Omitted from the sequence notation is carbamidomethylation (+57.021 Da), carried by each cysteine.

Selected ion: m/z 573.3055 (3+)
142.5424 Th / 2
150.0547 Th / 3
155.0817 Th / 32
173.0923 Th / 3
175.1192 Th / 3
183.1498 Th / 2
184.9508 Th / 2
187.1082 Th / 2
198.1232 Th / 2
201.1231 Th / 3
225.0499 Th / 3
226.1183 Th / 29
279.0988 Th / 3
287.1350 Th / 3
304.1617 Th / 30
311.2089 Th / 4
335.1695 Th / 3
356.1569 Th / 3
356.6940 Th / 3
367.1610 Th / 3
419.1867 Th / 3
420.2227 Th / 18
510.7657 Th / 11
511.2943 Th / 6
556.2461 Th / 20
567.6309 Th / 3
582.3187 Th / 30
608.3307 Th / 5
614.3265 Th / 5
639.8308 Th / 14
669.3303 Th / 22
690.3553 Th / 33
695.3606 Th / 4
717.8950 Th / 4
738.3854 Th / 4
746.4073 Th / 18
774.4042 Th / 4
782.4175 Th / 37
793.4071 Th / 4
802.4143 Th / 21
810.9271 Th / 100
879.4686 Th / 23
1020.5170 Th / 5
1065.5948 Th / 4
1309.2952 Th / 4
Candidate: PGALTDRQPLLHDRE
Est. probability: 99%
Mods: none; Theoretical neutral mass: 1716.8907 Da; Explained intensity: 79%; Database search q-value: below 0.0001; Protein match: Lysosomal membrane ascorbate-dependent ferrireductase CYB561A3 (Cyb561a3, Q6P1H1); Species: Mus musculus; Measured neutral mass: 1716.895 Da
Annotated peaks: y2 304.1617, y3 419.1867, y4 556.2461, y5 669.3303, y5++ 335.1695, y6 782.4175, y7 879.4686, y9++ 582.3187, y10++ 639.8308, y11++ 690.3553, y14++ 810.9271, b2 155.0817, b3 226.1183, b8++ 420.2227, y2-NH3 287.1350, y12-NH3++ 738.3854, y14-NH3++ 802.4143, a3 198.1232, p-NH3+++ 567.6309

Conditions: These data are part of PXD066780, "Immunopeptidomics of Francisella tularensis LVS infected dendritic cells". The analysis was done without digesting the sample with a protease. Instrument | Q Exactive.